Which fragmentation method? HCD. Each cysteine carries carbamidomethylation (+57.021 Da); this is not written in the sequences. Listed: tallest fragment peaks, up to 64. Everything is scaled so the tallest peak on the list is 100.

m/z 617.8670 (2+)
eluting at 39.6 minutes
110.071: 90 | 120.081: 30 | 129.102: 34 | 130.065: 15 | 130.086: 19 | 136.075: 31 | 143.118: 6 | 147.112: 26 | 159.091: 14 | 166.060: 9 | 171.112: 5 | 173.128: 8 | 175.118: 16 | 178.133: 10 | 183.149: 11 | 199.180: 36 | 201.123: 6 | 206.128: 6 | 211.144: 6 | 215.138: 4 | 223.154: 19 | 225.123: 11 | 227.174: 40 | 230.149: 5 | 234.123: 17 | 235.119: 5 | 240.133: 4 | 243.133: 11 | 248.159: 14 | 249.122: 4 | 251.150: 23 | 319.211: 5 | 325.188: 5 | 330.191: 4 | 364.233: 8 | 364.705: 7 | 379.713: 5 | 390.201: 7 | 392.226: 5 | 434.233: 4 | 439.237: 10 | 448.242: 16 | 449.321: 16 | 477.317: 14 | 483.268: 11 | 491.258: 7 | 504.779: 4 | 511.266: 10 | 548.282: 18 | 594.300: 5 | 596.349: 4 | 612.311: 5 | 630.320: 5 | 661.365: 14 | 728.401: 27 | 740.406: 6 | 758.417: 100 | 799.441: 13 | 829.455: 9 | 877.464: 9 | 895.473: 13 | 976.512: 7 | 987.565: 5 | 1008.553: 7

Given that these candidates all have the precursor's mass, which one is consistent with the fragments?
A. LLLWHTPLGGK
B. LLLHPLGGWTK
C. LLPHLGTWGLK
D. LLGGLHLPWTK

Chosen: B (LLLHPLGGWTK). Matched b and y ions stand at 6 for A, 15 for B, 5 for C and 7 for D.

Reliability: 0.99
Ions assigned: 758.417 (y(7)); 110.071 (imm H); 227.174 (b(2)); 199.180 (a(2)); 129.102 (y(1)-H2O); 147.112 (y(1)); 251.150 (LH internal); 223.154 (LH-CO internal); 130.086 (y(1)-NH3); 548.282 (y(5)); 449.321 (a(4)); 448.242 (y(8)++); 248.159 (y(2)); 477.317 (b(4)); 661.365 (y(6)); 159.091 (imm W); 895.473 (y(8)); 183.149 (PL-CO internal); 439.237 (y(8)-H2O++); 511.266 (PLGGW internal); 877.464 (y(8)-H2O); 364.233 (LLH internal); 491.258 (y(4)); 1008.553 (y(9)); 143.118 (LG-CO internal); 211.144 (PL internal); 740.406 (y(7)-H2O); 235.119 (HP internal); 612.311 (PLGGWT internal); 171.112 (LG internal); 379.713 (y(7)++); 325.188 (PLGG internal); 230.149 (y(2)-H2O); 987.565 (b(9)); 504.779 (y(9)++); 434.233 (y(3))